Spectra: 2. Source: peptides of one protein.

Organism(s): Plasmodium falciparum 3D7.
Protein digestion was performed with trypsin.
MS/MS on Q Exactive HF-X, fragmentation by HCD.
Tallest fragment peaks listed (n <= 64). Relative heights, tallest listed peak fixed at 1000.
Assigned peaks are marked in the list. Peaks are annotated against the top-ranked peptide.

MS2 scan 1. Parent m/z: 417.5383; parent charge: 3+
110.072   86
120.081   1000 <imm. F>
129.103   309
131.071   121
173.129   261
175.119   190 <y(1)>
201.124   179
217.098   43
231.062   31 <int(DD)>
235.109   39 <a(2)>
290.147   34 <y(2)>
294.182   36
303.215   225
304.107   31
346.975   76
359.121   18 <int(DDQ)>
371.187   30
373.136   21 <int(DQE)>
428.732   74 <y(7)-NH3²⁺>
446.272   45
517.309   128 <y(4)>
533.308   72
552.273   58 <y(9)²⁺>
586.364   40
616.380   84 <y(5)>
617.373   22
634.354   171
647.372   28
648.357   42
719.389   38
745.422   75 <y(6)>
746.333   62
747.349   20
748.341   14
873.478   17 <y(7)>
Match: FDDQEVVKDR
Probability correct: 99%
Lower-ranked matches: n/a

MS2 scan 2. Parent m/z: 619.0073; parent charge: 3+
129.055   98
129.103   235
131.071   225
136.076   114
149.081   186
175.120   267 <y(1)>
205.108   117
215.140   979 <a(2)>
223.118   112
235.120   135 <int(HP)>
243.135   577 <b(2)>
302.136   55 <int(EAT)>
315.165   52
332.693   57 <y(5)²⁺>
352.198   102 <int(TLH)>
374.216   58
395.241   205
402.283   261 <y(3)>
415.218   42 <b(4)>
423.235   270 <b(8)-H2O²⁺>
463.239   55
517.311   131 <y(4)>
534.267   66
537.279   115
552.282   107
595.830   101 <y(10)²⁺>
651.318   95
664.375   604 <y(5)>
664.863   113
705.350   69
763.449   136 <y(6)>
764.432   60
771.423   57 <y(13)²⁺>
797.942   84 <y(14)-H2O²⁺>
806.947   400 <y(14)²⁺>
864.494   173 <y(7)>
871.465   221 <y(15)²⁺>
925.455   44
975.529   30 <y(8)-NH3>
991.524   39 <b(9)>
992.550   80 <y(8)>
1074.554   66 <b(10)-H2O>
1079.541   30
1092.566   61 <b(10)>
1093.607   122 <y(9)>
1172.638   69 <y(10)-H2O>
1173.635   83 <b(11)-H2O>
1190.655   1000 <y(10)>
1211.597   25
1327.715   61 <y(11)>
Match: LEATLHPTQTVFDVKR
Probability correct: 99%
Lower-ranked matches: n/a

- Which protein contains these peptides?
  Endoplasmic reticulum chaperone BIP (PF3D7_0917900, Q8I2X4).

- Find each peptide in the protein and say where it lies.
  LEATLHPTQTVFDVKR (81-96), FDDQEVVKDR (102-111).

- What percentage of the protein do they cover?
  26 out of 652 residues (4%).